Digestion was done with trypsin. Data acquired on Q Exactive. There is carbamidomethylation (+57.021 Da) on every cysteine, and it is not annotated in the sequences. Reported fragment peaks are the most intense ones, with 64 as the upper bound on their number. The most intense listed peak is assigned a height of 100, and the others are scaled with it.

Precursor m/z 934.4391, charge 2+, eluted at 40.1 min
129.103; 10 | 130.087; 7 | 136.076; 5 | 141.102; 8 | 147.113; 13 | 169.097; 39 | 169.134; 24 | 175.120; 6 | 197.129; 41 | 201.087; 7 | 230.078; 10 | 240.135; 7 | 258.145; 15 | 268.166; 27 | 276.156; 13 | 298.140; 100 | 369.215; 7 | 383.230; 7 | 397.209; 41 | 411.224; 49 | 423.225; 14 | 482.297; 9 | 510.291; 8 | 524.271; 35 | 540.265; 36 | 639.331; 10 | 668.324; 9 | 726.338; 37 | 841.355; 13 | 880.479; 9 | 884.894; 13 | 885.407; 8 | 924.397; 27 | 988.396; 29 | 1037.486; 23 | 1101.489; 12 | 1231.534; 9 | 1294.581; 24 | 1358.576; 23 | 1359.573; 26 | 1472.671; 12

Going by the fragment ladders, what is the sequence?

The neutral mass is 1866.864 Da for the 2+ precursor at m/z 934.4391.

Beginning at water plus a proton (19.018), read the y ions from the C-terminus:
y1 147.113: +128.095 = K
y2 276.156: +129.043 = E
y3 423.225: +147.069 = F
y4 524.271: +101.046 = T
y6 726.338: +202.067 = perhaps A + M, or D + S (order unknown)
y7 841.355: +115.017 = D
y8 988.396: +147.041 = M(+15.99)
y9 1101.489: +113.093 = L/I
y11 1358.576: +257.087 = perhaps C(+57.02) + P, or E + Q (order unknown)
Remainder from the last y ion to MH+: 509.29 = residues left unassigned

Series: b; read from: N-terminus; start: a proton (1.007):
b2 197.129: +196.122 = perhaps P + V (order unknown)
b3 268.166: +71.037 = A
b4 397.209: +129.043 = E
b5 510.291: +113.082 = L/I
b6 639.331: +129.040 = E
b8 880.479: +241.148 = perhaps L/I + Q (order unknown)

b 639.331 plus y 1101.489 differs from the neutral mass plus two protons by 128.06 = Q

Reading, N- to C-terminus: {196.122}AELEQLM[+15.9949]D{202.067}TFEK (unresolved stretches are given as masses). L = Leu or Ile.

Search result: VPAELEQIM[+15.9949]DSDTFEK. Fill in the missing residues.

Gap 196.122 -> VP (196.121)
Gap 202.067 -> SD (202.059)
Whole peptide: calculated 1866.856 Da, measured 1866.864.

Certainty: 99%
Explained peaks: 147.113 is y1, 276.156 is y2, 423.225 is y3, 524.271 is y4, 726.338 is y6, 841.355 is y7, 988.396 is y8, 1101.489 is y9, 1358.576 is y11, 884.894 is y15 2+, 197.129 is b2, 268.166 is b3, 397.209 is b4, 510.291 is b5, 639.331 is b6, 880.479 is b8, 129.103 is y1-H2O, 130.087 is y1-NH3, 258.145 is y2-H2O, 924.397 is y8-CH4SO, 1037.486 is y9-CH4SO, 1294.581 is y11-CH4SO, 169.134 is a2, 369.215 is a4, 482.297 is a5, 141.102 is internal-PA-CO, 169.097 is internal-PA, 201.087 is internal-AE, 298.140 is internal-PAE, 411.224 is internal-PAEL, 540.265 is internal-PAELE, 668.324 is internal-PAELEQ, 1359.573 is y11 13C